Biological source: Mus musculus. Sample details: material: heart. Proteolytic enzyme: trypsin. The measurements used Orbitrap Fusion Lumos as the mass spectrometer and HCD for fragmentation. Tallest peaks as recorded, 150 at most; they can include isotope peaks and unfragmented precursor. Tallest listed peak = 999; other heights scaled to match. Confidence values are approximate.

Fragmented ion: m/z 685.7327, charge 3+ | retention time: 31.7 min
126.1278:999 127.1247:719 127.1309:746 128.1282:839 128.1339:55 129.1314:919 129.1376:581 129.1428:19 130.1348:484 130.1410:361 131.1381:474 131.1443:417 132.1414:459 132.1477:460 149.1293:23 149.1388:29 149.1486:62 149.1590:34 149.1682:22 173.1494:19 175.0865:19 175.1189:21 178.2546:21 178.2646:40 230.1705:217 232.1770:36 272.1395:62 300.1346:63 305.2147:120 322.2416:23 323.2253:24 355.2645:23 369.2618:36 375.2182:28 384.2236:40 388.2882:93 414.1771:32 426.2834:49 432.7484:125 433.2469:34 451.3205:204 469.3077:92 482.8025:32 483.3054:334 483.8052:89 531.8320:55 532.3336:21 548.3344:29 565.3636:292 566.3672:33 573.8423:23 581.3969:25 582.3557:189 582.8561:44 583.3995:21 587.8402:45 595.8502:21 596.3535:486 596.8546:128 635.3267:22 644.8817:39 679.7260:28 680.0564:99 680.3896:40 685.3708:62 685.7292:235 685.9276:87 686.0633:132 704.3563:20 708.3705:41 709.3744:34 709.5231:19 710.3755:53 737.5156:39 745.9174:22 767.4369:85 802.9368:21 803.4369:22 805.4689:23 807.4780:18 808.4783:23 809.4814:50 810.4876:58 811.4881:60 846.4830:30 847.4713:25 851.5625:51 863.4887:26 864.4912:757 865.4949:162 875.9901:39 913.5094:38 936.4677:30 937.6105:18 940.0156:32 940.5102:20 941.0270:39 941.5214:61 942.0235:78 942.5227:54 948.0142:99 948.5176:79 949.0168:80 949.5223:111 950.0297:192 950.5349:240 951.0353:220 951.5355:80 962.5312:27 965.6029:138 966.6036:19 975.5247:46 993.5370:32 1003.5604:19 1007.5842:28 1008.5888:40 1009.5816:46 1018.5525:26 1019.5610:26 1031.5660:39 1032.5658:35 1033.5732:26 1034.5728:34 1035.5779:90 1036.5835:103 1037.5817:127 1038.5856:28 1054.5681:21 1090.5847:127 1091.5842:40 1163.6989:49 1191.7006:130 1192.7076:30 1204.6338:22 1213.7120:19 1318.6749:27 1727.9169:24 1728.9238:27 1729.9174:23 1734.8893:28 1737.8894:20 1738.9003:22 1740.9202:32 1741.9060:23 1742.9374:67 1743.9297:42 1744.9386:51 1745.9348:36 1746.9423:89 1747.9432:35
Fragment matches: y1 +K(+304.21) 451.3205, y2 +N 565.3636, y3 +W(+15.99) 767.4369, y3++ 384.2236, y4 +P 864.4912, y4++ 432.7484, y5 +E 993.5370, y6 +P 1090.5847, y7 +N 1204.6338, y8 +N 1318.6749, b1 +(+304.21)-K(+304.21) 737.5156, b1++ 369.2618, b2 +N 851.5625, b2++ 426.2834, b3 +N 965.6029, b3++ 483.3054, b4++ +P 531.8320, b5 +E 1191.7006, b5++ 596.3535, b6++ +P 644.8817, b7++ +W(+15.99) 745.9174, b8++ +N 802.9368, y2-NH3 548.3344, y4-H2O 846.4830, y4-NH3 847.4713, y5-H2O 975.5247, b5-NH3++ 587.8402, a1 709.5231, a3 937.6105, a5 1163.6989, parent-H2O+++ 679.7260, parent-NH3+++ 680.0564, parent+++ 685.7292, int. PW(+15.99)-CO 272.1395, int. PW(+15.99) 300.1346, int. PW(+15.99)N 414.1771, cleaved tag 305.2147, reporter ion 126.1278, reporter ion 127.1247, reporter ion 127.1309, reporter ion 128.1282, reporter ion 128.1339, reporter ion 129.1314, reporter ion 129.1376, reporter ion 129.1428, reporter ion 130.1348, reporter ion 130.1410, reporter ion 131.1381, reporter ion 131.1443, reporter ion 132.1414, reporter ion 132.1477, y4++ M+1 433.2469, b3++ M+1 483.8052, b4++ M+1 532.3336, y2 M+1 566.3672, b5++ M+1 596.8546, parent-NH3+++ M+1 680.3896, parent+++ M+1 686.0633, b8++ M+1 803.4369, y4 M+1 865.4949, b3 M+1 966.6036, y6 M+1 1091.5842, b5 M+1 1192.7076
Best candidate: (+304.21)-K(+304.21)NNPEPW(+15.99)NK(+304.21)
Probability: 0.90
Modified residues: a TMTpro tag on the N-terminus, a TMTpro tag on K1, oxidation on W7 and a TMTpro tag on K9
Elemental formula: C74[13C]21H150N18[15N]6O25
Matched intensity: 73%
Bonds covered: 8 of 8
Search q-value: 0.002
Protein match: Cytochrome c oxidase subunit NDUFA4 (Ndufa4, Q62425)
Position in protein: 48-56